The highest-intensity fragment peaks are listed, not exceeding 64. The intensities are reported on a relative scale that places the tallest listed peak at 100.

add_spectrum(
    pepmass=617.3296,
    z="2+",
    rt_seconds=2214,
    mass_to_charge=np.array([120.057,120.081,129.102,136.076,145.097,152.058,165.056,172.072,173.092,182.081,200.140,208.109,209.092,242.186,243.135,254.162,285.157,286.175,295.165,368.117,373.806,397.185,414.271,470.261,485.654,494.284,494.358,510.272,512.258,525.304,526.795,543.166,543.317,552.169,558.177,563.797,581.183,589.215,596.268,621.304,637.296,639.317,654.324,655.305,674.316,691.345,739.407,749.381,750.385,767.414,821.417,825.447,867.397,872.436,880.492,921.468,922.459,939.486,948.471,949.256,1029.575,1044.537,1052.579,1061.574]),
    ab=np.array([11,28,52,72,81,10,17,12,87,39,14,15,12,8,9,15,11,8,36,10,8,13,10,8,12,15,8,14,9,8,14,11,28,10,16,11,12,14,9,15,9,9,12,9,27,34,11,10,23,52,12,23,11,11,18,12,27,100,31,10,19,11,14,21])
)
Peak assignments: b9 at 939.486; b2 at 173.092; a2 at 145.097; Y immonium at 136.076; y1 at 182.081; y2 at 295.165; y6 at 691.345; y8 at 948.471; b5 at 543.317; y6-NH3 at 674.316; b9-NH3 at 922.459; b8 at 825.447; y9 at 1061.574; b10 at 1052.579; b10 2+ at 526.795; internal PQGN at 397.185; internal GN at 172.072; b9-H2O at 921.468; internal GNL at 285.157; y9-NH3 at 1044.537; b4 at 414.271; b5-H2O at 525.304; b3 at 286.175; internal LK at 242.186
Possible identities: {"TALKEPQGNLY": 0.99}
Mods: none; Elemental formula: C55H88N14O18; Explained intensity: 56%; Bond coverage: 7 of 10; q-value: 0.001; From protein: Zinc finger protein 318 (ZNF318, Q5VUA4); Protein positions: 441-451; Protein's organism: Homo sapiens; Residues whose order the peaks leave open: T1-A2, P6-G8

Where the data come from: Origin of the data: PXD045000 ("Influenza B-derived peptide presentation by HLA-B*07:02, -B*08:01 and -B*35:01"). Sample species: Homo sapiens. The sample: strain: C1R.B*35:01; material: B-lymphoblastoid cells; genotype: transfected with HLA-B*35:01; treatment: uninfected; extract: HLA class I peptides immunopurified with W6/32 antibody; fraction: pool 3. Proteolytic digestion was not part of the sample preparation. Data were collected on Q Exactive.